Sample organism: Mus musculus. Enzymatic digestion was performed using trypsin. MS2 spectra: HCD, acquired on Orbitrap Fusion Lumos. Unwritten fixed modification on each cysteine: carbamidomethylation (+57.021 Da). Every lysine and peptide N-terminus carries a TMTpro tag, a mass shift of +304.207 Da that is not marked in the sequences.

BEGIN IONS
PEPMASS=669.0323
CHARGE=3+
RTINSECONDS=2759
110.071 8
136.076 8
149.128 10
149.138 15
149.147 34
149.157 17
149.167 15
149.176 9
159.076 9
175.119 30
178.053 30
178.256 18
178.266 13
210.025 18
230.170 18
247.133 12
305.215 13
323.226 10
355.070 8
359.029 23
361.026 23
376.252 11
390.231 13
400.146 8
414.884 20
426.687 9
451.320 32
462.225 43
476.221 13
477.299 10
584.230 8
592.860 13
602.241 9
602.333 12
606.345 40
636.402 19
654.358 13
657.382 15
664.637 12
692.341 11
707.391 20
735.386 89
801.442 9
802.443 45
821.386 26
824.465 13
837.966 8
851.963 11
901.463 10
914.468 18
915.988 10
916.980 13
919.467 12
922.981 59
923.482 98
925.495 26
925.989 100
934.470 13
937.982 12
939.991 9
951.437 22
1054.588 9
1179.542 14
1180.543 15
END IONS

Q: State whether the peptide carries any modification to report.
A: The answer is no.

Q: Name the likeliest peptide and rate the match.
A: EEEELLRPVTTTQR (0.90)

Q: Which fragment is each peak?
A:
- y1, 175.119
- cleaved tag, 305.215
- y10++, 592.860
- b7++, 602.333
- y11++, 657.382
- b3, 692.341
- b11++, 801.442
- y7, 802.443
- b4, 821.386
- b12++, 851.963
- b13++, 915.988
- b5, 934.470

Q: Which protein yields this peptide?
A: Titin (Ttn, A2ASS6), residues 33990 to 34003.